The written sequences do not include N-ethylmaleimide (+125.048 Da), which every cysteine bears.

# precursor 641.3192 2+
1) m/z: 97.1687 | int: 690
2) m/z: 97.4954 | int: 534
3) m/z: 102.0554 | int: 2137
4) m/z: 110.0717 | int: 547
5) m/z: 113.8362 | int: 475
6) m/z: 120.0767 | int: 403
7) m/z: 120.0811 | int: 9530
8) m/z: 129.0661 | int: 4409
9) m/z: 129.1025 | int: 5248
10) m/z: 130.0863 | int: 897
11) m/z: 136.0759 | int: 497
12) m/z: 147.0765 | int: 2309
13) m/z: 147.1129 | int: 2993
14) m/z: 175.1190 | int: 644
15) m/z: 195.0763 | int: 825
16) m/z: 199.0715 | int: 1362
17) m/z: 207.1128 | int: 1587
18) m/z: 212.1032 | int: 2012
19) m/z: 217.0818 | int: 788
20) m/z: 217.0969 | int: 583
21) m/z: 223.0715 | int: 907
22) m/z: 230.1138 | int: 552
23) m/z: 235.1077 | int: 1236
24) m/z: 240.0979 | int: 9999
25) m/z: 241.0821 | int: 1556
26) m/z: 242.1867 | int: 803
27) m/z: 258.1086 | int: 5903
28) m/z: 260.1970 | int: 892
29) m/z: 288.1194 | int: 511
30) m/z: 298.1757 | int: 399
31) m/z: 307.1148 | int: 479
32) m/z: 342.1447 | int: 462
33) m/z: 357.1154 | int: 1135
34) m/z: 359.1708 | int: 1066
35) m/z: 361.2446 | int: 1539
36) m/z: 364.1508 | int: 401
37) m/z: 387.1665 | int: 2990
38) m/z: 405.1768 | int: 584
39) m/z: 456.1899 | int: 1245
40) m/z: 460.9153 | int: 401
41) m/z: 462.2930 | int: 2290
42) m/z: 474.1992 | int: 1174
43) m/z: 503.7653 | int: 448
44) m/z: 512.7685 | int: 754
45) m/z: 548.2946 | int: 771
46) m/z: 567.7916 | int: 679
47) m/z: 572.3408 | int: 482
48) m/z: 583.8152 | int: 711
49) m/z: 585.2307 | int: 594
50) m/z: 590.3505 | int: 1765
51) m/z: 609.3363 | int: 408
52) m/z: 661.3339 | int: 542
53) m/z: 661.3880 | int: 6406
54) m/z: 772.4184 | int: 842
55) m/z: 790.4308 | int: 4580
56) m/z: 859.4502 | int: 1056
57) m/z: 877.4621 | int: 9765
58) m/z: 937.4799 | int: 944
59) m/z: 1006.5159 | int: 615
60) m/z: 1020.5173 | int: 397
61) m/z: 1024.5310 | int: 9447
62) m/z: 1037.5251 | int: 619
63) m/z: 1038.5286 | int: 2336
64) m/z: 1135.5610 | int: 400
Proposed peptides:
  EQFSEAQTTIK (0.99)
Modified residues: none
Calculated monoisotopic mass: 1280.6248 Da
Mass error: -0.8 ppm
Observed mass: 1280.624 Da
Order not fixed by the main ion series: E1-Q2
Matched peaks: 240.10 = b2-18; 877.46 = y8; 120.08 = Imm-F; 1024.53 = y9; 661.39 = y6; 258.11 = b2; 129.10 = y1-18; 790.43 = y7; 147.11 = y1; 387.17 = b3-18; 462.29 = y4; 102.06 = a1; 590.35 = y5; 207.11 = FS-28 internal; 241.08 = b2-17; 361.24 = y3; 199.07 = SE-18 internal; 235.11 = FS internal; 474.20 = b4-18; 859.45 = y8-18; 130.09 = y1-17; 260.20 = y2; 772.42 = y7-18; 242.19 = y2-18; 217.08 = SE internal; 512.77 = y9(2+); 567.79 = y10-18(2+); 1006.52 = y9-18; 405.18 = b3; 217.10 = FS-18 internal; 230.11 = a2; 288.12 = SEA internal; 572.34 = y5-18; 503.77 = y9-18(2+); 364.15 = FSE internal; 1135.56 = y10-17

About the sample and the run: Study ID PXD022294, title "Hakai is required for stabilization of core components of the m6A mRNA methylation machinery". Sample from Drosophila melanogaster. Conditions of this sample: strain: S2R+; material: cells; genotype: control knockdown (lacZ dsRNA). Protease: trypsin. Acquired on Q Exactive Plus with HCD.